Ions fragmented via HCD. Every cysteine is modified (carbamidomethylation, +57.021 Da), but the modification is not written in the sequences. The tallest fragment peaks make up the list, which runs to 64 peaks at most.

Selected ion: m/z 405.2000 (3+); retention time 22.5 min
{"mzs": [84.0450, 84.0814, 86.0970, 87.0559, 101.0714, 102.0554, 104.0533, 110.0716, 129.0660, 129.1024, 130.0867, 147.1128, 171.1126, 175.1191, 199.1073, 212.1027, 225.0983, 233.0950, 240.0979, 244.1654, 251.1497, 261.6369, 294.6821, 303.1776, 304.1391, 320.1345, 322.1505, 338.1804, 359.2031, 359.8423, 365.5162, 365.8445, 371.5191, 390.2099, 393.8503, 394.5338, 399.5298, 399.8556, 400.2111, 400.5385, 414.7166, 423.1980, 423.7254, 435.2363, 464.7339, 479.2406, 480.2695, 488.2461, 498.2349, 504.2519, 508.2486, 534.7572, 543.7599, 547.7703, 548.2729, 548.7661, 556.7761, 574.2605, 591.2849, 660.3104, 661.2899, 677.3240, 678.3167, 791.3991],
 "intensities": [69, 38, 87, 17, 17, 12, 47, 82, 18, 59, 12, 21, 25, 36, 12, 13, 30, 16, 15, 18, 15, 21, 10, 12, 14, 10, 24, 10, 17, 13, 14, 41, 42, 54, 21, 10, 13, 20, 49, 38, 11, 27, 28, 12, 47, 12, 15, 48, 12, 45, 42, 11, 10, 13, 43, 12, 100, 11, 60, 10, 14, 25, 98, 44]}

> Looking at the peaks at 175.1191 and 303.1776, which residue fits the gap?
That is a gap of 128.0585, so it matches glutamine (Q) (residue mass 128.0586).

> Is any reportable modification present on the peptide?
No.

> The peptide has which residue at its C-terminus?
The residue is arginine (R).

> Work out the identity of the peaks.
y(10)++ = 556.78; y(6)+ = 678.32; imm(L/I) = 86.10; imm(H) = 110.07; imm(Q-NH3) = 84.05; y(5)+ = 591.28; y(3)+ = 390.21; y(8)++ = 464.73; y(4)+ = 504.25; y(7)+ = 791.40; y(9)++ = 508.25; y(10)+++ = 371.52; y(1)+ = 175.12; int SH = 225.10; b(4)+ = 423.20; a(2)+ = 171.11; int PSH = 322.15; imm(N) = 87.06; imm(Q) = 101.07; int HL = 251.15; y(6)-NH3+ = 661.29; int PSH-H2O = 304.14; b(4)++ = 212.10; prec-NH3+++ = 399.53; y(10)-H2O++ = 547.77; int PSHL = 435.24; b(2)+ = 199.11; y(2)+ = 303.18; y(5)-NH3+ = 574.26; int SHL = 338.18; y(6)-H2O+ = 660.31

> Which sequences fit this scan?
TPSHLSSNSQR - 0.90